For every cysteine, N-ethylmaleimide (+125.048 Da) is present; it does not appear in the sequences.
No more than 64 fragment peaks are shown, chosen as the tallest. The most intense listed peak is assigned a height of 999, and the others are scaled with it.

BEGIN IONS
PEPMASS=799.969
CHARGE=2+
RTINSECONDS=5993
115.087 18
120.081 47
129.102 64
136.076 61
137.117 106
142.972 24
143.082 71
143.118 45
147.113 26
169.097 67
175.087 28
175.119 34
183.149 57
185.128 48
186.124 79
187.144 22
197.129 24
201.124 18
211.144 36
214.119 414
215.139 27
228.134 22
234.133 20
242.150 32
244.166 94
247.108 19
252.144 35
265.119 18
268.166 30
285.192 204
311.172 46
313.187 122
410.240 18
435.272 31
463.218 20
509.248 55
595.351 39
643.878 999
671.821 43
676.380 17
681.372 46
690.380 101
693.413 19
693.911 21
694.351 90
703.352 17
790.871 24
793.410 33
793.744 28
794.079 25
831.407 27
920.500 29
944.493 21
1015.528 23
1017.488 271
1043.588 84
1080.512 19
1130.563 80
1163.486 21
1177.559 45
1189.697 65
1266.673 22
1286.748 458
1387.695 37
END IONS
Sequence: AAAVPPALVVLSHEPK
Probability: 0.90
Modifications: none | Formula: C74H123N19O20 | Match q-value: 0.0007 | Protein: Granny smith, isoform F (grsm, A0A0C4FEI8) | Species: Drosophila melanogaster
Peak annotations:
  643.878 y12^2
  1286.748 y12
  214.119 b3
  285.192 a4
  313.187 b4
  244.166 y2
  186.124 a3
  143.082 b2
  169.097 int(PA)
  1189.697 y11
  129.102 y1-H2O
  185.128 int(AL)
  595.351 y11^2
  242.150 int(AAV)
  268.166 int(AVP)
  147.113 y1
  197.129 int(VP)
  693.911 y13^2 iso1
  693.413 y13^2
  201.124 int(LS)
  115.087 a2
  410.240 b5

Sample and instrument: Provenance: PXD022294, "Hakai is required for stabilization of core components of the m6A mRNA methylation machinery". The sample was prepared from Drosophila melanogaster. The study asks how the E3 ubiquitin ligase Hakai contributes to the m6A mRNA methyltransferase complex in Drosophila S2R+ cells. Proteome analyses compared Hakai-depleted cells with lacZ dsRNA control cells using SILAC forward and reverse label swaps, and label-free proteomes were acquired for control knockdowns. The protease used was trypsin. Note that the data were acquired on Q Exactive Plus with HCD fragmentation.